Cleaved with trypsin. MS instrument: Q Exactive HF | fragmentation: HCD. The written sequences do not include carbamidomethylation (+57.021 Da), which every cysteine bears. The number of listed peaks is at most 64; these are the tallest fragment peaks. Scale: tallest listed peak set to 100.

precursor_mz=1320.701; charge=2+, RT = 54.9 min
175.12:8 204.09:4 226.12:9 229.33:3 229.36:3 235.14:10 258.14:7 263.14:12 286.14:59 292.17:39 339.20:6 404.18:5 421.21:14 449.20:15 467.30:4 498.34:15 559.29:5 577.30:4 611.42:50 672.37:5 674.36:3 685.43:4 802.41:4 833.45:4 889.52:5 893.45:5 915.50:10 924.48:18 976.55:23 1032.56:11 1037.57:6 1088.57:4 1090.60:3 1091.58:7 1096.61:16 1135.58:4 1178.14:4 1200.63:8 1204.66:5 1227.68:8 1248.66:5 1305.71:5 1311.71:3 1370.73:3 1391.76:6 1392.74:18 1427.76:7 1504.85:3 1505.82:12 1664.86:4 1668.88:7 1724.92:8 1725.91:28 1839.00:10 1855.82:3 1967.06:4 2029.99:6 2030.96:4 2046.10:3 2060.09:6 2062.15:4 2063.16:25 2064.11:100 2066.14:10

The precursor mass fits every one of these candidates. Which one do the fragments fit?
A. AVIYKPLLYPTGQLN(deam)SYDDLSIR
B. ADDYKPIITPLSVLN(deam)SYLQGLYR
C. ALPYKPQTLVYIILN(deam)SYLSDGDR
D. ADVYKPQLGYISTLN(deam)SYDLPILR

D, namely ADVYKPQLGYISTLN(deam)SYDLPILR. b and y ion matches: 1 for A, 3 for B, 1 for C and 29 for D.

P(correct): 98%
Fragment annotation: y1 = 175.12 | y4 = 498.34 | y5 = 611.42 | y7 = 889.52 | y8 = 976.55 | y9 = 1091.58 | y10 = 1204.66 | y11 = 1305.71 | y12 = 1392.74 | y13 = 1505.82 | y14 = 1668.88 | y15 = 1725.91 | y16 = 1839.00 | y17 = 1967.06 | y18 = 2064.11 | y18^2+ = 1032.56 | y19^2+ = 1096.61 | y20^2+ = 1178.14 | y21^2+ = 1227.68 | b3 = 286.14 | b4 = 449.20 | b5 = 577.30 | b6 = 674.36 | b7 = 802.41 | b8 = 915.50 | b10 = 1135.58 | b11 = 1248.66 | b15 = 1664.86 | b18 = 2029.99 | y18-H2O = 2046.10 | b5-H2O = 559.29 | a3 = 258.14 | a4 = 421.21 | prec-H2O^2+ = 1311.71 | PQ internal = 226.12 | VY-CO internal = 235.14 | VY internal = 263.14 | YK internal = 292.17 | PQL internal = 339.20 | KPQL internal = 467.30 | PQLGYI internal = 672.37